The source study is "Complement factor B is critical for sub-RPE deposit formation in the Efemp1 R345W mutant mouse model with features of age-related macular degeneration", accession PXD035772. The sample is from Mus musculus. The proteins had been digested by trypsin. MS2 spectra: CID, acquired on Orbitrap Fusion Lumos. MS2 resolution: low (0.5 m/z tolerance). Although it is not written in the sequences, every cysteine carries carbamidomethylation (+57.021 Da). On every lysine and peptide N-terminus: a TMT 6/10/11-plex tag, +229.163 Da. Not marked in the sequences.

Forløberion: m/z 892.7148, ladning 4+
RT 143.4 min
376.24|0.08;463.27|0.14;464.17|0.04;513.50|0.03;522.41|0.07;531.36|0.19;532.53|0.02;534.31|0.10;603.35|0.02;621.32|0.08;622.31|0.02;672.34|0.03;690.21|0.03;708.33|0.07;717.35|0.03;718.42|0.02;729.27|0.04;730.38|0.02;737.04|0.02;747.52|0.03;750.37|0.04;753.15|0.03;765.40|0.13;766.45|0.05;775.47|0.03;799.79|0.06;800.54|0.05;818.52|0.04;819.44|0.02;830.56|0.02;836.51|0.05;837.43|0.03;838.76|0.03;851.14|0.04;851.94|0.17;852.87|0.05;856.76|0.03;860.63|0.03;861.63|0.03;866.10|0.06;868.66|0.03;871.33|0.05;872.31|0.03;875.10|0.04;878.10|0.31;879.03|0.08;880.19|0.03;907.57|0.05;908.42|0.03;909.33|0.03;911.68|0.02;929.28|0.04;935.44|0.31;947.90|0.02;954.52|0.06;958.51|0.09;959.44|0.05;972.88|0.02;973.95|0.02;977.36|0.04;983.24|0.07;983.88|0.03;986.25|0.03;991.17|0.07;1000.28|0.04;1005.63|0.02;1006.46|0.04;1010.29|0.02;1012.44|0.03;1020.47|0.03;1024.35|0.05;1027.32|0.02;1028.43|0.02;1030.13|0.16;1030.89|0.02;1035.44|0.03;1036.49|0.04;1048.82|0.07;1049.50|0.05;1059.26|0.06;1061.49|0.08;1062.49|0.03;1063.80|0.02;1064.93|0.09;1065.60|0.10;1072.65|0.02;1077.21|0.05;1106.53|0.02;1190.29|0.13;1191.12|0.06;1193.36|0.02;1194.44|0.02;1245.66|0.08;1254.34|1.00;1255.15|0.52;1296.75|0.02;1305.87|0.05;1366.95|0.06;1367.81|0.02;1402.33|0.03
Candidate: LQVM(+15.99)IQPSEDIVRPEN(+0.98)GPEQPQAGSSASK [probable, 95%]
Modifications: oxidation on M4 and deamidation on N16 | Calculated monoisotopic mass: 3566.8292 Da | Cleavages seen: 13 of 28 | Protein: Sodium- and chloride-dependent GABA transporter 1 (Slc6a1, P31648) | Taxon: Mus musculus | Order not shown by the fragments: L1-M4, P7-R13, P14-E19, P21-Q22
Explained peaks:
y1 376.24
y2 463.27
y2 iso1 464.17
y9²⁺ 531.36
y3 534.31
y4-H2O 603.35
y4 621.32
y4 iso1 622.31
y5 708.33
b4 717.35
y6 765.40
y6 iso1 766.45
b5 830.56
y7 836.51
y7 iso1 837.43
b13²⁺ 878.10
b6 958.51
b6 iso1 959.44
y9 1061.49
y9 iso1 1062.49
b19²⁺ 1190.29
b20²⁺ 1254.34